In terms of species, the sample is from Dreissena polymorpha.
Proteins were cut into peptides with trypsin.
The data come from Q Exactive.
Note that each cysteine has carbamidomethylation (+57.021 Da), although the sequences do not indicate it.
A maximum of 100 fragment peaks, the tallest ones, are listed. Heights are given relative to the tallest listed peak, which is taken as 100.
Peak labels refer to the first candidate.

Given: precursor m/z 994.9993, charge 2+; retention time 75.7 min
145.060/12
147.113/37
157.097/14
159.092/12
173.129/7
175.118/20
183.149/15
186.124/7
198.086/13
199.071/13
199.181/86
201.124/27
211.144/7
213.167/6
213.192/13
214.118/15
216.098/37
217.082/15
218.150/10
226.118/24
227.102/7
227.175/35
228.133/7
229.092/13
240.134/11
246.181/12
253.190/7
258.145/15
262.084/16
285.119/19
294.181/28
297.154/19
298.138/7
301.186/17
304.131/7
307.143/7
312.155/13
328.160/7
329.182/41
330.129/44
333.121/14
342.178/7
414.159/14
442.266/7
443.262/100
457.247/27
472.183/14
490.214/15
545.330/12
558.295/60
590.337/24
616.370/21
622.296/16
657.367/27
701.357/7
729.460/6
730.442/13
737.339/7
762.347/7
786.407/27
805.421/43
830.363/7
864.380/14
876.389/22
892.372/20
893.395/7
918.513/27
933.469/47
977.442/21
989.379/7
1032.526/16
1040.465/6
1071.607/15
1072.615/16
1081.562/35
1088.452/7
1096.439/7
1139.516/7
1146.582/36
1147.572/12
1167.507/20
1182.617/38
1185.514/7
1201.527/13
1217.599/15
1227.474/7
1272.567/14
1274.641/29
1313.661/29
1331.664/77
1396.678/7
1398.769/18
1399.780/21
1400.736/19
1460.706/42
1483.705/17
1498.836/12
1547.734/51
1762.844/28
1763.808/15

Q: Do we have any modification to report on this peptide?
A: Modifications to report: none.

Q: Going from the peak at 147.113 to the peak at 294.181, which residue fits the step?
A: Taking the difference yields 147.068, in agreement with phenylalanine (F), residue mass 147.068.

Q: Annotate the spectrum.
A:
y1 +K	147.113
y2 +F	294.181
y3 +Y	457.247
y4 +T	558.295
y5 +V	657.367
y6 +E	786.407
y7 +F	933.469
y8 +V	1032.526
y9 +N	1146.582
y11 +GA	1274.641
y12 +G	1331.664
y13 +E	1460.706
y14 +S	1547.734
y17 +SGA	1762.844
b2 +II	227.175
b5 +SGA	442.266
y12-H2O	1313.661
a2	199.181
internal SGA-H2O	198.086
internal SGA	216.098
internal ISG-H2O	240.134
internal ISG	258.145
internal ISGA	329.182
internal GANV	342.178

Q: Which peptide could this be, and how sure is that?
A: {"IISGASEGGANVFEVTYFK": "99%"}

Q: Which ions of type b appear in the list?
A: b2 and b5.

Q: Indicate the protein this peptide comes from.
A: Aspartate--tRNA ligase, cytoplasmic (DPMN_074193, A0A9D3YEV3), residues 248 to 266.

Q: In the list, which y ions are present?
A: y1, y2, y3, y4, y5, y6, y7, y8, y9, y11, y12, y13, y14 and y17.